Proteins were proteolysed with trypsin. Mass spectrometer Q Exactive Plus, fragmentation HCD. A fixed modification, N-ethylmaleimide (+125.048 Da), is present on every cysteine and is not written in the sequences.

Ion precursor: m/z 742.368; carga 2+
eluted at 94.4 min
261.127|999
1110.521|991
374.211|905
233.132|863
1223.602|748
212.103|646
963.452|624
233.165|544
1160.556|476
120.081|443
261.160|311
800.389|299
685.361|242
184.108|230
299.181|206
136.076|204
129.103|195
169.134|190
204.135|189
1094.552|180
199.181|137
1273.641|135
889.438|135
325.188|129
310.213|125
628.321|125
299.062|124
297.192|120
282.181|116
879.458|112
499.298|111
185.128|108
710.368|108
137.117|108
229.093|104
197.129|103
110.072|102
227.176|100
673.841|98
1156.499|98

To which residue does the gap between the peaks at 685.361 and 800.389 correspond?
That is a gap of 115.028, so it matches aspartate (D) (residue mass 115.027).

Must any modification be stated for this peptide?
Yes, modified as follows: oxidation on M1 and a heavy SILAC label on K13.

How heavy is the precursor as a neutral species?
That works out to 1482.721 Da: (m/z − 1.00728) × 2.

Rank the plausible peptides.
* M[Oxidation]LLFYDGETVSGK[Label:13C(6)15N(2)] - 0.99

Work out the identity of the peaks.
120.081 is imm(F), 136.076 is imm(Y), 137.117 is y1-H2O+, 197.129 is b2-CH4SO+, 199.181 is int(LL-CO), 227.176 is int(LL), 233.132 is a2+, 233.165 is int(LF-CO), 261.127 is b2+, 261.160 is int(LF), 299.181 is y3+, 310.213 is b3-CH4SO+, 374.211 is b3+, 499.298 is y5+, 685.361 is y7+, 710.368 is prec-CH4SO++, 800.389 is y8+, 963.452 is y9+, 1110.521 is y10+, 1223.602 is y11+

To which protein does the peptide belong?
Vacuolar protein sorting-associated protein 26 (Vps26, Q9W552), residues 36 to 48.